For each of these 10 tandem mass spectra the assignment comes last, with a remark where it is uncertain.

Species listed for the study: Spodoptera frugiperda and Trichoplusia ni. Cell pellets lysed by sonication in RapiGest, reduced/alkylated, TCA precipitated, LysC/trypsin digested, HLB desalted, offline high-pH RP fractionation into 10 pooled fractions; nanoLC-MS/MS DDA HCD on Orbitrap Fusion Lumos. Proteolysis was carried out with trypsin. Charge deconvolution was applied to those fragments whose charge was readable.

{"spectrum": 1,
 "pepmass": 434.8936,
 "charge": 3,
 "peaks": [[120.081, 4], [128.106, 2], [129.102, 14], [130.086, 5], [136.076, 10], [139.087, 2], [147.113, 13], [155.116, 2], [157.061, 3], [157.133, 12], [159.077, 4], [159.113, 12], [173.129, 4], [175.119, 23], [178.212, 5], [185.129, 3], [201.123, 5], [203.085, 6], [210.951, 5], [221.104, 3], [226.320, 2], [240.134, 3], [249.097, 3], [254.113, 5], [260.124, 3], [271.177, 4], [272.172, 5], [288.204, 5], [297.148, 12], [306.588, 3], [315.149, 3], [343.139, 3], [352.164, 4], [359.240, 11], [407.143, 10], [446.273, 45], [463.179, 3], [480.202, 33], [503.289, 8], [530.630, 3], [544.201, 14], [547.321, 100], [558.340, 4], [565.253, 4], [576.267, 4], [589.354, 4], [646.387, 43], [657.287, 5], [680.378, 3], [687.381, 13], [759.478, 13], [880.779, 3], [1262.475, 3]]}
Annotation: 157.133 internal AL-CO, 159.077 internal SA, 173.129 internal VT-CO, 175.119 y1, 185.129 internal AL, 201.123 internal VT, 260.124 internal TSA, 271.177 y2-NH3, 288.204 y2, 359.240 y3, 407.143 b3, 446.273 y4, 480.202 b4-CH4SO, 544.201 b4, 547.321 y5, 646.387 y6, 657.287 b5, 759.478 y7
Proposed sequence: M(+15.99)MQHLVTSALR, weak; alternatively MM(+15.99)QHLVTSALR, weak
Species: Trichoplusia ni

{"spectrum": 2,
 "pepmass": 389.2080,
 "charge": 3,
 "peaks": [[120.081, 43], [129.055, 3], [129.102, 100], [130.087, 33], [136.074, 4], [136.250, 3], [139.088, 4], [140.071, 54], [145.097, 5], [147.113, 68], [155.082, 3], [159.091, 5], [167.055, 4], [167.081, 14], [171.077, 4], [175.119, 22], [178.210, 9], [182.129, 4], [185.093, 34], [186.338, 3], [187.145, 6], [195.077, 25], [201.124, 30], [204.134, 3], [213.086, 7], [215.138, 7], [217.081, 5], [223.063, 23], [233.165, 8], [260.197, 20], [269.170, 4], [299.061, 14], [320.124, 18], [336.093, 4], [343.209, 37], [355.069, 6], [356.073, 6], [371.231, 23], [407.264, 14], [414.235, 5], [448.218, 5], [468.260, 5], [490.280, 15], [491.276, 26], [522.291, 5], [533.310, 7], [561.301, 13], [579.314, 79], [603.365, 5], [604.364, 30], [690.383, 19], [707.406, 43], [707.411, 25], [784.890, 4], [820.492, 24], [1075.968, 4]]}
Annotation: 120.081 imm F, 129.102 y1-H2O, 130.087 y1-NH3, 147.113 y1, 204.134 y3^2, 213.086 b2-H2O, 260.197 y2, 320.124 internal GDF, 407.264 y3, 414.235 internal DLKG, 448.218 internal KGDF, 468.260 y8^2, 522.291 y4, 561.301 y5-H2O, 579.314 y5, 690.383 y6-NH3, 707.411 y6, 820.492 y7
Proposed sequence: ETDLKGDFLK, very strong
Chemical formula: C52H84N12O18; Bond coverage: 8 of 9; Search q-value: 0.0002; Species: Trichoplusia ni; Order taken from the database: E1-T2

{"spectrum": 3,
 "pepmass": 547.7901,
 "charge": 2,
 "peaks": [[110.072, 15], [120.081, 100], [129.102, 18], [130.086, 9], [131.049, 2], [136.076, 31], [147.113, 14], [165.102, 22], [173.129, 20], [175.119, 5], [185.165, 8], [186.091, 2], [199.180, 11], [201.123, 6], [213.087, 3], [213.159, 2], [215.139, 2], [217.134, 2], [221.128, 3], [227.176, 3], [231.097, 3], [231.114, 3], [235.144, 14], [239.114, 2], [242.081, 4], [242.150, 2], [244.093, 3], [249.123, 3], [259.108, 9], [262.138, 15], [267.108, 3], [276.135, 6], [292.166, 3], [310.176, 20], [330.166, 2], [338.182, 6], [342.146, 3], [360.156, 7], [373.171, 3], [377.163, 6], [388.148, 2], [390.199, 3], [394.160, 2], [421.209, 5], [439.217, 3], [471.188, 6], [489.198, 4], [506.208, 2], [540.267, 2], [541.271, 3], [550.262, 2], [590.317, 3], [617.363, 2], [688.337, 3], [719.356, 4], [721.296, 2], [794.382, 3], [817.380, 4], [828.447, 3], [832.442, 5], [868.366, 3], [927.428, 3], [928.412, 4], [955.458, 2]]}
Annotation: 129.102 y1-H2O, 130.086 y1-NH3, 136.076 imm Y, 147.113 y1, 235.144 a2, 262.138 y2, 330.166 internal LES, 373.171 y3-NH3, 390.199 y3, 590.317 y5, 719.356 y6, 832.442 y7
Proposed sequence: VYLESLQDK, very strong
Chemical formula: C49H79N11O17; Bond coverage: 6 of 8; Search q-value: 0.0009; Order taken from the database: V1-Y2, S5-L6

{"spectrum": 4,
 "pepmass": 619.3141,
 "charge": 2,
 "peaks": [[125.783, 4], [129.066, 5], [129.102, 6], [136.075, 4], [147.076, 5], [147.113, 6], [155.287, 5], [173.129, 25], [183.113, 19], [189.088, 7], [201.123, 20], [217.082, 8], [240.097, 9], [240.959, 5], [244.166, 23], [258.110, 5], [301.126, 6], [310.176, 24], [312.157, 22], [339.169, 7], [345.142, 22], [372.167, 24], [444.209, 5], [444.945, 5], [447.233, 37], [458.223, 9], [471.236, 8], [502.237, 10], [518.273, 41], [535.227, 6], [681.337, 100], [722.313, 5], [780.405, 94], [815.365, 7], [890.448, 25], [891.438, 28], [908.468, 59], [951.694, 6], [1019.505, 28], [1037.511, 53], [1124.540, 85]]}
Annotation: 129.102 y1-H2O, 136.075 imm Y, 147.113 y1, 173.129 a2, 183.113 b2-H2O, 189.088 internal SE-CO, 201.123 b2, 217.082 internal SE, 240.097 internal EQ-H2O, 258.110 internal EQ, 310.176 y2, 312.157 b3-H2O, 345.142 internal SEQ, 372.167 internal YAH, 444.209 internal SEQV, 447.233 y3, 458.223 b4, 471.236 internal VYAH, 518.273 y4, 535.227 internal YAHY, 681.337 y5, 780.405 y6, 891.438 y7-NH3, 908.468 y7, 1019.505 y8-H2O, 1037.511 y8, 1124.540 y9
Proposed sequence: LSEQVYAHYK, very strong
Chemical formula: C57H84N14O17; Bond coverage: 9 of 9; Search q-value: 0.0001; Order taken from the database: none

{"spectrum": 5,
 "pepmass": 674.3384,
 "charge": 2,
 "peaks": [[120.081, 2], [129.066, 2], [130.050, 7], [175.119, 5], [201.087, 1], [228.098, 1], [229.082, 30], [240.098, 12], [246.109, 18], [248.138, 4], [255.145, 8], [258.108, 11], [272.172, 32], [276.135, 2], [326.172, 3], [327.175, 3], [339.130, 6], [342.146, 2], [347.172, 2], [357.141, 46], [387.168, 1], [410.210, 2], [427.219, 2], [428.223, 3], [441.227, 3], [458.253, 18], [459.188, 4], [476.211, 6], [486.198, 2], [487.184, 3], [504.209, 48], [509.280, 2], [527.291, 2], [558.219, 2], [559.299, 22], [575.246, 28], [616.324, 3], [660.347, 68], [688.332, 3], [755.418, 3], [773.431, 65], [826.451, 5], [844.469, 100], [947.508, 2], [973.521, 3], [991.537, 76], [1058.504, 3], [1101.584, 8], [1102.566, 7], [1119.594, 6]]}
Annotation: 120.081 imm F, 175.119 y1, 201.087 a2, 229.082 b2, 240.098 internal EQ-H2O, 248.138 internal QF-CO, 255.145 y2-NH3, 258.108 internal EQ, 272.172 y2, 276.135 internal QF, 339.130 b3-H2O, 347.172 internal QFA, 357.141 b3, 441.227 y3-NH3, 458.253 y3, 476.211 a4, 486.198 b4-H2O, 487.184 b4-NH3, 504.209 b4, 558.219 b5-NH3, 559.299 y4, 575.246 b5, 660.347 y5, 688.332 b6, 755.418 y6-H2O, 773.431 y6, 826.451 y7-H2O, 844.469 y7, 973.521 y8-H2O, 991.537 y8, 1058.504 b9-H2O, 1101.584 y9-H2O, 1102.566 y9-NH3, 1119.594 y9
Proposed sequence: (+42.01)-GEQFALTTWPR, very strong
Chemical formula: C62H90N16O18; Bond coverage: 9 of 10; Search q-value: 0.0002; Species: Trichoplusia ni; Order taken from the database: G1-E2

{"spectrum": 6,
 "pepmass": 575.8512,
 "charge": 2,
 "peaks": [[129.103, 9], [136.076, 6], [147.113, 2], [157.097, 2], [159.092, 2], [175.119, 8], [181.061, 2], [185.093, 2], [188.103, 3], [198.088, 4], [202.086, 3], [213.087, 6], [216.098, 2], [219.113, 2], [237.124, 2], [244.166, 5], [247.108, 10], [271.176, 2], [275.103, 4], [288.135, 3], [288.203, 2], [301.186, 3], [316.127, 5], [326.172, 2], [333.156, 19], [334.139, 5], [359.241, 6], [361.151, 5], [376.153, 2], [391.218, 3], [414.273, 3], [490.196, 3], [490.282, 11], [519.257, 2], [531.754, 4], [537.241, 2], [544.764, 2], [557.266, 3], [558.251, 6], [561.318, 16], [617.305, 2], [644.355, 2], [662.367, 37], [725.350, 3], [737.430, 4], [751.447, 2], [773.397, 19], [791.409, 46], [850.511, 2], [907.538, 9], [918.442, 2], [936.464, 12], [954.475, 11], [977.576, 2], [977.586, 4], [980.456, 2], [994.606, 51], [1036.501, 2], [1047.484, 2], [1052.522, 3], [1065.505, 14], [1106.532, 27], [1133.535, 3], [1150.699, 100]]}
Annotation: 129.103 a2, 147.113 y1, 157.097 b2, 244.166 y2, 301.186 y3, 414.273 y4, 737.430 b7, 850.511 b8, 907.538 b9, 977.576 y9-NH3, 994.606 y9, 1150.699 parent
Proposed sequence: GVPVRVELGPK, very strong
Chemical formula: C52H91N15O14; Bond coverage: 5 of 10; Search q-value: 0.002; Order taken from the database: G1-V2, P3-E7

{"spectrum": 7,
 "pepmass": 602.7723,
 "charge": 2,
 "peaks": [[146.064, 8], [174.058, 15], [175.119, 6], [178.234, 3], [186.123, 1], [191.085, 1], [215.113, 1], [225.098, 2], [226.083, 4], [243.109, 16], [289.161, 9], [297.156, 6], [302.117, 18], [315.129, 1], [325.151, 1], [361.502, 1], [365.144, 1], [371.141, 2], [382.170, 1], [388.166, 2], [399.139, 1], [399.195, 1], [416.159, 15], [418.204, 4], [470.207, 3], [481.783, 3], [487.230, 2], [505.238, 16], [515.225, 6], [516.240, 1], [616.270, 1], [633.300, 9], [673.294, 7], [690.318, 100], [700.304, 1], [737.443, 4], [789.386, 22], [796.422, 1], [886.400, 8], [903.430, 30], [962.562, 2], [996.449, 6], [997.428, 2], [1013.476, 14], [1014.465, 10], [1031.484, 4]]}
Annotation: 146.064 a1, 174.058 b1, 175.119 y1, 215.113 internal QN-CO, 243.109 internal QN, 289.161 y2, 302.117 b2, 388.166 a3, 399.139 b3-NH3, 399.195 internal QNVG, 416.159 b3, 418.204 y3, 487.230 y4-H2O, 505.238 y4, 515.225 b4, 516.240 y9^2, 616.270 y5-NH3, 633.300 y5, 673.294 y6-NH3, 690.318 y6, 700.304 b6, 789.386 y7, 886.400 y8-NH3, 903.430 y8, 1013.476 y9-H2O, 1014.465 y9-NH3, 1031.484 y9
Proposed sequence: (+42.01)-MQNVGQSENR, very strong
Chemical formula: C46H77N17O19S; Bond coverage: 9 of 9; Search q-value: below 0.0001; Order taken from the database: none

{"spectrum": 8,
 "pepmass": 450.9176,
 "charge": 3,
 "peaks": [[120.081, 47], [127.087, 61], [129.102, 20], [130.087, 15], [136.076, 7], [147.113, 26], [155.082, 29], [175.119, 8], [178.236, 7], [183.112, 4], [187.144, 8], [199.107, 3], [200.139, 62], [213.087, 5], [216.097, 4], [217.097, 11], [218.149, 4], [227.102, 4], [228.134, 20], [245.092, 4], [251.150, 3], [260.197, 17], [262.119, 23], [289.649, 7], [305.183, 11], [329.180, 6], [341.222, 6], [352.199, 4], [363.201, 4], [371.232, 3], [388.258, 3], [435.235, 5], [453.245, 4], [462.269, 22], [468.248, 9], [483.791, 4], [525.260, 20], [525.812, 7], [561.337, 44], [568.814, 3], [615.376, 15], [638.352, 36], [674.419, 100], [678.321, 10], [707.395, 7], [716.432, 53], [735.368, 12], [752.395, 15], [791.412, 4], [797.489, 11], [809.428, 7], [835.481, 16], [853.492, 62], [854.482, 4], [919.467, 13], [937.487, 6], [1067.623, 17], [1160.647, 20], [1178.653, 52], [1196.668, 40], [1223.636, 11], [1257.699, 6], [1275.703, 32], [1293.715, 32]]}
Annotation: 127.087 a2, 129.102 y1-H2O, 130.087 y1-NH3, 147.113 y1, 155.082 b2, 199.107 internal PE-CO, 200.139 internal NL-CO, 216.097 internal TN, 227.102 internal PE, 228.134 internal NL, 251.150 internal LH, 260.197 y2, 329.180 internal TNL, 352.199 internal TLH, 371.232 y3-NH3, 388.258 y3, 453.245 internal TLHT, 483.791 y8^2, 638.352 y11-H2O^2, 716.432 y6, 835.481 y7-H2O, 853.492 y7, 1067.623 y9, 1178.653 y10-H2O, 1196.668 y10, 1275.703 y11-H2O, 1293.715 y11
Proposed sequence: GPETLHTNLQLK, very strong
Chemical formula: C59H99N17O19; Bond coverage: 9 of 11; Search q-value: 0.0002; Species: Trichoplusia ni; Order taken from the database: T7-L9

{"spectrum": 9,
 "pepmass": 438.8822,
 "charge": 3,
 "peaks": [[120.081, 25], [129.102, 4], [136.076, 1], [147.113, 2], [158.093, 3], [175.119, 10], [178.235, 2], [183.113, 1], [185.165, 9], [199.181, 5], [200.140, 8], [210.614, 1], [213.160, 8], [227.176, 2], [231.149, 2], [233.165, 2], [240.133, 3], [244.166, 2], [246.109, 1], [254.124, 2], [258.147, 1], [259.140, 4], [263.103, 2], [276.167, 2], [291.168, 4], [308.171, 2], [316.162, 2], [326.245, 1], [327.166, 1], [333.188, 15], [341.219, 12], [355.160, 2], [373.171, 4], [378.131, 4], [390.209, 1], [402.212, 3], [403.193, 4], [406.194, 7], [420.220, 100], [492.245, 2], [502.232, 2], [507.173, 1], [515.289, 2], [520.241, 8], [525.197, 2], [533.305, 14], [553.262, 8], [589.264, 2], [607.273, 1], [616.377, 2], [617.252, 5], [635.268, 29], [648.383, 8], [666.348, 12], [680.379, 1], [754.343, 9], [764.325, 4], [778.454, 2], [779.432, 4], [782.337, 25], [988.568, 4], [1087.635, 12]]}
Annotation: 120.081 imm F, 158.093 y1-NH3, 175.119 y1, 210.614 y4^2, 240.133 b2-H2O, 246.109 internal SGT, 258.147 b2, 259.140 y2-NH3, 263.103 internal DF, 276.167 y2, 316.162 y3-NH3, 333.188 y3, 355.160 b3-H2O, 373.171 b3, 378.131 internal DFD, 402.212 y4-H2O, 403.193 y4-NH3, 420.220 y4, 492.245 a4, 502.232 b4-H2O, 507.173 internal EDFD, 515.289 y5-H2O, 520.241 b4, 525.197 internal DFDF, 533.305 y5, 607.273 a5, 617.252 b5-H2O, 635.268 b5, 680.379 y6, 754.343 a6, 764.325 b6-H2O, 782.337 b6
Proposed sequence: KEDFDFISGTR, very strong
Chemical formula: C58H87N15O20; Bond coverage: 9 of 10; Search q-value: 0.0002; Order taken from the database: K1-E2

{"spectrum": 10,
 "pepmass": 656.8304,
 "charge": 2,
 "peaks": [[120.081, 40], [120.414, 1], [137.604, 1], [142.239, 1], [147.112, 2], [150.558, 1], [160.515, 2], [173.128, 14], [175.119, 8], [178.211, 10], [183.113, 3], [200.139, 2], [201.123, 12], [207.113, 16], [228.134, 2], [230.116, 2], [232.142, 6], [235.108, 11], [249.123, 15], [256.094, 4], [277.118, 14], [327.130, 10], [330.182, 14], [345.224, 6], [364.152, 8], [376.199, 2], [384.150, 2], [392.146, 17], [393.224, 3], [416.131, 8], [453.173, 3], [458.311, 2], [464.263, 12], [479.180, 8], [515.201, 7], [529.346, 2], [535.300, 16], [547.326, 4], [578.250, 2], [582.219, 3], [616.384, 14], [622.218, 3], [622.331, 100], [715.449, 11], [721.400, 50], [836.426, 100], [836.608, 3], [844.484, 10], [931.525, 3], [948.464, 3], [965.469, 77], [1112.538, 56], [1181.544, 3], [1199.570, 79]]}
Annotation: 120.081 imm F, 173.128 a2, 175.119 y1, 183.113 b2-H2O, 201.123 b2, 207.113 internal SF-CO, 230.116 internal SAA, 235.108 internal SF, 249.123 internal FE-CO, 277.118 internal FE, 330.182 b3-H2O, 364.152 internal SFE, 376.199 y3-NH3, 392.146 internal FED, 393.224 y3, 464.263 y4, 479.180 internal SFED, 535.300 y5, 622.331 y6, 721.400 y7, 836.426 y8, 965.469 y9, 1112.538 y10, 1199.570 y11
Proposed sequence: ISFEDVSAAAFR, very strong
Chemical formula: C59H89N15O19; Bond coverage: 10 of 11; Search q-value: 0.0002; Order taken from the database: A10-F11